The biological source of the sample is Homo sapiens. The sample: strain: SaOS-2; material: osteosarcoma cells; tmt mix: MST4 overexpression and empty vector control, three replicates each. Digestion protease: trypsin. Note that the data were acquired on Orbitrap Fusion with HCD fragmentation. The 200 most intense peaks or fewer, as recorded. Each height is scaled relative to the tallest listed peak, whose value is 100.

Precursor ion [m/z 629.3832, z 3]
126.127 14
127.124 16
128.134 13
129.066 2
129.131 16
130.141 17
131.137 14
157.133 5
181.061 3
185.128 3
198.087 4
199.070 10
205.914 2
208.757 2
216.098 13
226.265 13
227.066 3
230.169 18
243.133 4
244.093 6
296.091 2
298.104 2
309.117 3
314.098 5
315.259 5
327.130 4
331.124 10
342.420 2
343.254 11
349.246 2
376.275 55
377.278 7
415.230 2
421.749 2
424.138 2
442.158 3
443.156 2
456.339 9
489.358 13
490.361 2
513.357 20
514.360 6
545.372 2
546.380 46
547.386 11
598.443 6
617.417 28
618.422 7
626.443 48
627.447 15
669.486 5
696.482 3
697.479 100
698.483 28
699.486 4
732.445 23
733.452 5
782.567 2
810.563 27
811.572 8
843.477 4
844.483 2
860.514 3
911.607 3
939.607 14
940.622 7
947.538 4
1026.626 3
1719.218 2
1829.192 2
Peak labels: 376.275: y1+; 489.358: y2+; 546.380: y3+; 617.417: y4+; 732.445: y5+; 947.538: y7+; 343.254: b1+; 456.339: b2+; 513.357: b3+; 626.443: b4+; 697.479: b5+; 810.563: b6+; 939.607: b7+; 843.477: y6-NH3+; 421.749: y6-H2O++; 315.259: a1+; 669.486: a5+; 782.567: a6+; 911.607: a7+; 129.066: internal-AG; 157.133: internal-LA-CO; 185.128: internal-LA; 198.087: internal-SQ-H2O; 216.098: internal-SQ; 243.133: internal-IE; 244.093: internal-QD; 331.124: internal-SQD; 230.169: tag ion; 126.127: reporter; 127.124: reporter; 128.134: reporter; 129.131: reporter; 130.141: reporter; 131.137: reporter; 377.278: y1+ isotope; 490.361: y2+ isotope; 514.360: b3+ isotope; 547.386: y3+ isotope; 618.422: y4+ isotope; 627.447: b4+ isotope; 698.483: b5+ isotope; 699.486: b5+ 2nd isotope; 733.452: y5+ isotope; 811.572: b6+ isotope; 844.483: y6-NH3+ isotope
Top candidate: (tmt)-ILGLAIESQDAGIK(tmt) (confidence 99%)
Modifications: a TMT 6/10/11-plex tag on the N-terminus and a TMT 6/10/11-plex tag on K14
Monoisotopic mass: 1885.1290 Da
Error: -0.7 ppm
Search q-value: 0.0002
Taxon: Homo sapiens
Neutral mass: 1885.128 Da